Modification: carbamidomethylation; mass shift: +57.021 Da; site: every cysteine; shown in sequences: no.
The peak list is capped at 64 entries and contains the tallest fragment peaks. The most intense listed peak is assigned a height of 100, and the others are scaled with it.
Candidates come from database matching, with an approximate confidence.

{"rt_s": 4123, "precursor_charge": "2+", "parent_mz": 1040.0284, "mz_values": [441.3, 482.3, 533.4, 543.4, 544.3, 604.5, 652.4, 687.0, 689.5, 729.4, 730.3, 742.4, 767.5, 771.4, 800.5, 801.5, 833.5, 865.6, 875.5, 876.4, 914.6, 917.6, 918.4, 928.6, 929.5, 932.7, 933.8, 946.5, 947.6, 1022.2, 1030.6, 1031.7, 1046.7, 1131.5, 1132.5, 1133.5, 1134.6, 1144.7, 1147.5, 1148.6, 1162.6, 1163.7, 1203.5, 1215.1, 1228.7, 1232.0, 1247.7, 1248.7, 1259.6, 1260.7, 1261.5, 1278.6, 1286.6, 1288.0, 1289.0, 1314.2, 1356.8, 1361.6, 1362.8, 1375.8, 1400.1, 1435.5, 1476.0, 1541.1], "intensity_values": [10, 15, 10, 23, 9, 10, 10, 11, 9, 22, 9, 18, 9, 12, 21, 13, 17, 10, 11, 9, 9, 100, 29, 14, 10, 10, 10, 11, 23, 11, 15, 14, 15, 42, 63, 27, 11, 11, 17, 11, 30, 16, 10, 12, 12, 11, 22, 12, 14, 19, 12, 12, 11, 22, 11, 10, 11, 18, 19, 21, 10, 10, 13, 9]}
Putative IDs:
1. YTGGILVEVTEPPAGGMPYK	0.90
Mods: none | Elemental formula: C95H147N21O29S | Monoisotopic mass: 2078.0394 Da | Cleavages seen: 8 of 19 | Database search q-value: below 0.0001 | Protein match: Methylmalonyl-CoA epimerase (H641_01898, U1FEA6) | Species: Cutibacterium granulosum | Observed mass: 2078.042 Da | Order taken from the database: Y1-V7, G15-K20
Peak identities:
652.4: y6
833.5: b8
914.6: b9-H2O
917.6: y9
918.4: y9 13C
932.7: b9
1046.7: y10
1144.7: b11-H2O
1147.5: y11
1148.6: y11 13C
1162.6: b11
1163.7: b11 13C
1228.7: y12-H2O
1259.6: b12
1356.8: b13
1375.8: y13

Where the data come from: Source organism: Cutibacterium granulosum DSM 20700. Enzymatic digestion was performed using trypsin. Recorded with CID fragmentation (instrument: Orbitrap Fusion Lumos). Fragments were measured at unit resolution, so match them within 0.5 m/z.